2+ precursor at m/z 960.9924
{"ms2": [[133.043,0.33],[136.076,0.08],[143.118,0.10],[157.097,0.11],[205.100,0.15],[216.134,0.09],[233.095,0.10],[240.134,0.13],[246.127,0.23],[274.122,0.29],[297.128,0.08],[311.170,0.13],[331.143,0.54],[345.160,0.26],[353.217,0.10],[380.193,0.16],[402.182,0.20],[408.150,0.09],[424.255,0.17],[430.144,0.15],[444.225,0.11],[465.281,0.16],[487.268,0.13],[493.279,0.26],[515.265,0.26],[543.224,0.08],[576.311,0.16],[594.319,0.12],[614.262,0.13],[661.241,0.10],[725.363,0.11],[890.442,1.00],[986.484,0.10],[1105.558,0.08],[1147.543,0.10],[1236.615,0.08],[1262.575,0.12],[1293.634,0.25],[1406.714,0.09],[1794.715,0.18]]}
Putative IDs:
* GIC[Carbamidomethyl]IALGMSKPPANITMF	0.90
Modified residues: carbamidomethylation on C3 | Elemental formula: C85H141N21O23S3 | Monoisotopic mass: 1919.9671 Da | Share of listed intensity explained: 54% | Backbone bonds with an ion: 8 of 17 | Protein match: Protein FAM98A (Fam98a, Q5FWT1) | Protein positions: 148-165 | Taxon: Rattus norvegicus | Precursor neutral mass: 1919.970 Da | Stretches of unproven order: G1-C3, S9-K10, P11-T16, M17-F18
Peak identities:
* 890.442 = y8
* 331.143 = b3
* 133.043 = C(cam) immonium
* 515.265 = b5
* 345.160 = int. C[Carbamidomethyl]IA
* 493.279 = int. PPANI
* 1293.634 = y12
* 380.193 = int. PPAN
* 487.268 = a5
* 594.319 = int. PPANIT
* 444.225 = b4
* 143.118 = a2
* 1406.714 = y13
* 1105.558 = y10
* 297.128 = y2
* 1236.615 = y11

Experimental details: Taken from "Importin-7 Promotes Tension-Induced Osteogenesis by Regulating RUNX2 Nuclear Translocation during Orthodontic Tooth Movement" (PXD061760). Species of origin: Rattus norvegicus. The sample: material: bone marrow mesenchymal stem cells (lysate); pull-down: IgG control; extract: immunoprecipitate. The proteins were cleaved with trypsin. The spectra were recorded on Q Exactive. Note that fragments of known charge are reported as if singly charged.